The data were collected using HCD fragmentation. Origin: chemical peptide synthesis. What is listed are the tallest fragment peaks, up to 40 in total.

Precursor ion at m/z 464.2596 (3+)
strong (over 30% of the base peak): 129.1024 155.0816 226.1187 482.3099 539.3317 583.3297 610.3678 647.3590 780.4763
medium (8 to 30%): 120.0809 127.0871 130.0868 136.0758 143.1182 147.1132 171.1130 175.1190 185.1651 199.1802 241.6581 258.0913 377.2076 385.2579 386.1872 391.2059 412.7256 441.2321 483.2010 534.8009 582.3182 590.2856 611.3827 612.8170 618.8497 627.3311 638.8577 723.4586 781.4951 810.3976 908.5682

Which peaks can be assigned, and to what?
y1: 175.1190
y3: 385.2579
y4: 482.3099
y4^2: 241.6581
y5: 539.3317
y6: 610.3678
y7: 723.4586
y8: 780.4763
y9: 908.5682
y10^2: 534.8009
y11^2: 583.3297
y12^2: 618.8497
y13^2: 647.3590
b2: 155.0816
b3: 226.1187
b5: 483.2010
b8^2: 391.2059
a2: 127.0871
int(GL-28): 143.1182
int(GL): 171.1130
int(PC[Carbamidomethyl]): 258.0913
int(PC[Carbamidomethyl]K): 386.1872
int(PC[Carbamidomethyl]KGLA): 627.3311

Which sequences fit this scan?
PGAPC[Carbamidomethyl]KGLAGPPLR
Match probability: 99%
Other candidates: n/a

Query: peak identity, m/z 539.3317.
It is y5 at m/z 539.3317: the last 5 residues (GPPLR), charge 1+.

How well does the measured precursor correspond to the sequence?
+1.4 ppm, based on a calculated m/z of 464.2590.